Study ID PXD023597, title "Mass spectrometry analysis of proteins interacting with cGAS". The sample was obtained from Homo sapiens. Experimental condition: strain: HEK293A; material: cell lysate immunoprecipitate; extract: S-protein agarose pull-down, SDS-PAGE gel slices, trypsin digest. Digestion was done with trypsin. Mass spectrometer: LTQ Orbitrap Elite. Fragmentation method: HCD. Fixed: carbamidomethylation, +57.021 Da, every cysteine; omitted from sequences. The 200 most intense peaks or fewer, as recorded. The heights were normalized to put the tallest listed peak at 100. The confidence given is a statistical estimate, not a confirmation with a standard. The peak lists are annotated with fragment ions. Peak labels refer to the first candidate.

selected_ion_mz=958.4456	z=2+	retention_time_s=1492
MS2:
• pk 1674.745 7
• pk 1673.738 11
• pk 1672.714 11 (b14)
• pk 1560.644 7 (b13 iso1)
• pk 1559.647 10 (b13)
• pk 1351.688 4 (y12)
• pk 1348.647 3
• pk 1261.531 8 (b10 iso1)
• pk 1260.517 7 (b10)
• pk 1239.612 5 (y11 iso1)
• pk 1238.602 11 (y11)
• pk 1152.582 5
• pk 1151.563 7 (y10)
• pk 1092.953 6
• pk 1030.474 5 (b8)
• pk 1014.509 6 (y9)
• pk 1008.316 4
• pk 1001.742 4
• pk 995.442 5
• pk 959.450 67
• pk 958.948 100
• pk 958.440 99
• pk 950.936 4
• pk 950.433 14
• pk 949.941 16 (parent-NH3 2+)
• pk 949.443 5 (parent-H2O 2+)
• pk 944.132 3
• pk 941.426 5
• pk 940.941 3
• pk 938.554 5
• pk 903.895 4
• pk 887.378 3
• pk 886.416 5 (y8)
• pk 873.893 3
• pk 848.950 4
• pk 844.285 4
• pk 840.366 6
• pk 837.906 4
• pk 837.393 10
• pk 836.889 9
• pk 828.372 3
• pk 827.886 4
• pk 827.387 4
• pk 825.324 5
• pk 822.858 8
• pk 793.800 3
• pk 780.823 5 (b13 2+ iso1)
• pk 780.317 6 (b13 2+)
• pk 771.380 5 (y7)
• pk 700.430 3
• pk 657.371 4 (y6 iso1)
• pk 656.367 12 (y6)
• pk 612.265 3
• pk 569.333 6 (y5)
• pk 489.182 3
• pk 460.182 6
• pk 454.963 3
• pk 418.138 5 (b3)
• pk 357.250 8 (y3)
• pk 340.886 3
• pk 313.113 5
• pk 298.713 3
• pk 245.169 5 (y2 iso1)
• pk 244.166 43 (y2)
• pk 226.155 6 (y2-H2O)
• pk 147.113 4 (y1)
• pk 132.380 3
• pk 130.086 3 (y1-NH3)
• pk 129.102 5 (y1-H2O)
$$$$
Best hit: NE[Methyl]CFLSHKDDSPDLPK
Est. probability: 90%
PTMs: methylation on E2
Calculated monoisotopic mass: 1914.8782 Da
Intensity explained: 33%
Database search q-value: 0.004
Source protein: Albumin (ALB, P02769)
Organism: Bos taurus
Neutral mass: 1914.877 Da
Order not fixed by the main ion series: N1-C3, P12-D13